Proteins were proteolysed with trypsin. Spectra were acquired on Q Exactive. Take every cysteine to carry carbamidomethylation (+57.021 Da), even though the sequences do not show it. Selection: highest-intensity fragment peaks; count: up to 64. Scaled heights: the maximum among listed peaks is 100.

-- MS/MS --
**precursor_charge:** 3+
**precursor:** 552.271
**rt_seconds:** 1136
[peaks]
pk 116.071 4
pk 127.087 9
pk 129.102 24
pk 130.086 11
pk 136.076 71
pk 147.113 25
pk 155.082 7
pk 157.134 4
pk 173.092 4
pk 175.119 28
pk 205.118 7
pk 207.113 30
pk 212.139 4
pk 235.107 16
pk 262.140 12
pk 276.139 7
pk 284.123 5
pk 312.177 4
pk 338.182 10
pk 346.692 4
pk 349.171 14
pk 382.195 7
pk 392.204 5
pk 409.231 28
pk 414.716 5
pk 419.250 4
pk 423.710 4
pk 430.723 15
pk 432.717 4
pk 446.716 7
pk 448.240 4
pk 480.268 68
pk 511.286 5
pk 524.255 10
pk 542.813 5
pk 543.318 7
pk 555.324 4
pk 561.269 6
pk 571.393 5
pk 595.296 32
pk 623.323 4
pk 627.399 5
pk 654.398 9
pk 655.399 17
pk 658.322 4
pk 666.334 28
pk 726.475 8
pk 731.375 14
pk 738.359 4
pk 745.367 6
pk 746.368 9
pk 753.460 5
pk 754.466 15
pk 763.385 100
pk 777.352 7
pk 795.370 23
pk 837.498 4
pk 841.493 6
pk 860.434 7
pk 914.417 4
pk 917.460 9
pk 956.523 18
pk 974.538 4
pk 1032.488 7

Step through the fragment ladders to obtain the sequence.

The precursor ion at m/z 552.271 carries charge 3+, so its neutral mass is 1653.791 Da.

y ladder, read from the C-terminal end, beginning with water plus a proton (19.018):
y1 175.119: +156.101 = R
y2 312.177: +137.058 = H
y3 409.231: +97.054 = P
y4 480.268: +71.037 = A
y5 595.296: +115.028 = D
y6 666.334: +71.038 = A
y7 763.385: +97.051 = P
y8 860.434: +97.049 = P
y9 917.460: +57.026 = G
y10 1032.488: +115.028 = D
Step from the last y ion to MH+: 622.31 = an unread stretch

b series, read from the N-terminus, starting from a proton (1.007):
b2 235.107: +234.100 = a gap (could be A + Y, or F + S, or H + P, in either order)
b ion 623.323: +388.216 = an unread stretch
b ion 795.370: +172.047 = a gap (could be D + G, in either order)

The steps fix <gap 234.100><gap 388.216>DGPPADAPHR, where a mass stands for residues that they leave open.

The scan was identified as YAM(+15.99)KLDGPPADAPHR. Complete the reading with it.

The gap of 234.100 is YA, calculated 234.100.
The gap of 388.216 is M(+15.99)KL, calculated 388.214.
Peptide mass: 1653.793 Da (calculated).

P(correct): 99%
Peak annotations:
* 127.09 = internal-GP-CO
* 136.08 = imm(Y)
* 155.08 = internal-GP
* 175.12 = y1
* 205.12 = y3++
* 207.11 = a2
* 235.11 = b2
* 276.14 = internal-M(+15.99)K
* 284.12 = internal-PAD
* 312.18 = y2
* 382.20 = y7++
* 392.20 = y3-NH3
* 409.23 = y3
* 430.72 = y8++
* 446.72 = b8++
* 480.27 = y4
* 595.30 = y5
* 623.32 = b5
* 666.33 = y6
* 731.38 = b7-CH4SO
* 745.37 = y7-H2O
* 746.37 = y14++
* 763.39 = y7
* 795.37 = b7
* 860.43 = y8
* 917.46 = y9
* 1032.49 = y10
Apparently also in the isolation window: VREGLVVSDK (2+), giving y1 147.11, y2 262.14, y3 349.17, y4 448.24, b5 555.32, b6 654.40, b7 753.46